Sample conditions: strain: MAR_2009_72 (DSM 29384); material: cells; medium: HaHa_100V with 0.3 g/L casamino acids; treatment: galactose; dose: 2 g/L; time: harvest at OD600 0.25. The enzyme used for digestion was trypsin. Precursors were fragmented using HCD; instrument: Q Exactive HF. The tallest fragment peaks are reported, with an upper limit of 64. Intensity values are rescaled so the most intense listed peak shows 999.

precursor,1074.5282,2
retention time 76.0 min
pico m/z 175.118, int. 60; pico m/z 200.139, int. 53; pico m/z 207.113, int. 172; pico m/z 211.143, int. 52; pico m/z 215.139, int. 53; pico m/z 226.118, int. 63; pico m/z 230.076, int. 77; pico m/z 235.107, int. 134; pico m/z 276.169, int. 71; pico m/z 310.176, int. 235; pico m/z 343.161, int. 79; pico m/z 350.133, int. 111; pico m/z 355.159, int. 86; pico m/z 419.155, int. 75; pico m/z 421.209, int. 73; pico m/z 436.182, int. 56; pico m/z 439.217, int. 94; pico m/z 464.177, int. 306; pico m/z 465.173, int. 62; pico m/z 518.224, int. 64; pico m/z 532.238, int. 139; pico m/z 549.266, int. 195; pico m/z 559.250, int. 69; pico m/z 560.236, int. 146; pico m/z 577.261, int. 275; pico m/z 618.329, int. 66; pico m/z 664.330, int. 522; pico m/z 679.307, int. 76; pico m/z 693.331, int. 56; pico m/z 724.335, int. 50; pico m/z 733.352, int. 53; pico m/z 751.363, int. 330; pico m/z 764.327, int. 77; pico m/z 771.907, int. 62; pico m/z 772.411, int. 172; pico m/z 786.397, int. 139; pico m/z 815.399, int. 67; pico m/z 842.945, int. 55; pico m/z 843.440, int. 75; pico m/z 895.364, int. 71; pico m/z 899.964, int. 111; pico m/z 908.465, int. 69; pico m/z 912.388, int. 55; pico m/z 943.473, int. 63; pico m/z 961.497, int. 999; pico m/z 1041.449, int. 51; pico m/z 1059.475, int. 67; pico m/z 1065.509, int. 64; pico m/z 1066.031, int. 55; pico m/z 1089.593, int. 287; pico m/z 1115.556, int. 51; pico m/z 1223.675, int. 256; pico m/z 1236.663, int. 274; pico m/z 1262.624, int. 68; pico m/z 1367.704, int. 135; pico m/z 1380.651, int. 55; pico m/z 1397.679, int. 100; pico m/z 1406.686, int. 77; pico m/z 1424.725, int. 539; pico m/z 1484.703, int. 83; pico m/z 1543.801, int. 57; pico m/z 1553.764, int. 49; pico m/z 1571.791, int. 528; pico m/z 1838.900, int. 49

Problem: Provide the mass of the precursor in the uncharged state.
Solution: (m/z − 1.00728) × 2 = 2147.042 Da.

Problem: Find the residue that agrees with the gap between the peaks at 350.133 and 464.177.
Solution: The gap comes to 114.044. The residue that fits is asparagine (N), residue mass 114.043.

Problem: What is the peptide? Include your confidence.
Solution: SFDNIFGMFKPISPQEYK
Probability: 0.99
Lower-ranked matches: none close

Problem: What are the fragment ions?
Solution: {"y8": 961.497, "y12": 1424.725, "y13": 1571.791, "y5": 664.330, "y6": 751.363, "b4": 464.177, "y9": 1089.593, "b5": 577.261, "y10": 1236.663, "y2": 310.176, "y4-H2O": 549.266, "a2": 207.113, "b5-NH3": 560.236, "y13^2": 786.397, "y11": 1367.704, "b2": 235.107, "b3": 350.133, "y15^2": 899.964, "b12": 1397.679, "y3": 439.217, "internal PQE": 355.159, "internal DNI": 343.161, "b7-NH3": 764.327, "internal DN": 230.076, "y14^2 iso1": 843.440, "y3-H2O": 421.209, "internal FK": 276.169, "b8-NH3": 895.364, "b5-H2O": 559.250, "internal PQEY": 518.224, "parent-H2O^2": 1065.509, "internal PQ": 226.118, "a4": 436.182, "b8": 912.388, "b12-NH3": 1380.651, "y14^2": 842.945, "y6-H2O": 733.352, "internal PI": 211.143, "b9-H2O": 1041.449, "b6": 724.335, "y13-H2O": 1553.764}